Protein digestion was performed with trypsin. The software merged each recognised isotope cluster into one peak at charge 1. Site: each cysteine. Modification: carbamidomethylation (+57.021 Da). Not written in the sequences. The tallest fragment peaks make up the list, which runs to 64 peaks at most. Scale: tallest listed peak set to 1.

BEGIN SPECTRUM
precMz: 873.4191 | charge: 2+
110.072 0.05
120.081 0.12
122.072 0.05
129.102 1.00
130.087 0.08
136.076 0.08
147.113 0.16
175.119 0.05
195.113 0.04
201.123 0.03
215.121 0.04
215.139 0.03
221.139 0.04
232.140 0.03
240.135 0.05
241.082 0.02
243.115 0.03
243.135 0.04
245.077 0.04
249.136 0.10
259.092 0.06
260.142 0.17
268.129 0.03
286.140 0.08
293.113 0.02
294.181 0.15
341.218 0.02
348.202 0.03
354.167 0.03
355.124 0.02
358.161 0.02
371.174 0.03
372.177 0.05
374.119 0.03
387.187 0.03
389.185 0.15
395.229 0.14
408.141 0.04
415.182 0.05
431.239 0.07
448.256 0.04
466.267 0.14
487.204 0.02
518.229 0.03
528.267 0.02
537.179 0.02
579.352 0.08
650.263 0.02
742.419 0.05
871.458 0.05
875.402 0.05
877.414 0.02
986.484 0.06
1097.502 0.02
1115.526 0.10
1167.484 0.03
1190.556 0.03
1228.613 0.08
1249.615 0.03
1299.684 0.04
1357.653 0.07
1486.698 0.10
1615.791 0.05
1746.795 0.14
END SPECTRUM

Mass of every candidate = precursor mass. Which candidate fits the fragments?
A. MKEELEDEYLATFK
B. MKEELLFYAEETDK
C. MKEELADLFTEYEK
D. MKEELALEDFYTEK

Which one? A, MKEELEDEYLATFK. Counting the matched b and y ions gives 16 for A, 8 for B, 8 for C and 8 for D.

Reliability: 0.99
Fragment ions: imm F 120.081 | y1-H2O 129.102 | y1-NH3 130.087 | imm Y 136.076 | y1 147.113 | int(EL-CO) 215.139 | int(EE-H2O) 241.082 | b2-NH3 243.115 | int(EL) 243.135 | int(ED) 245.077 | int(EE) 259.092 | b2 260.142 | int(EY) 293.113 | y2 294.181 | int(EEL-H2O) 354.167 | int(LED) 358.161 | b3-H2O 371.174 | int(EEL) 372.177 | int(EDE) 374.119 | int(KEE) 387.187 | b3 389.185 | y3 395.229 | int(DEY) 408.141 | y4-H2O 448.256 | y4 466.267 | int(ELED) 487.204 | b4 518.229 | int(EDEY) 537.179 | y5 579.352 | y6 742.419 | y7 871.458 | y8 986.484 | y9 1115.526 | b9 1167.484 | y10 1228.613 | y11 1357.653 | y12 1486.698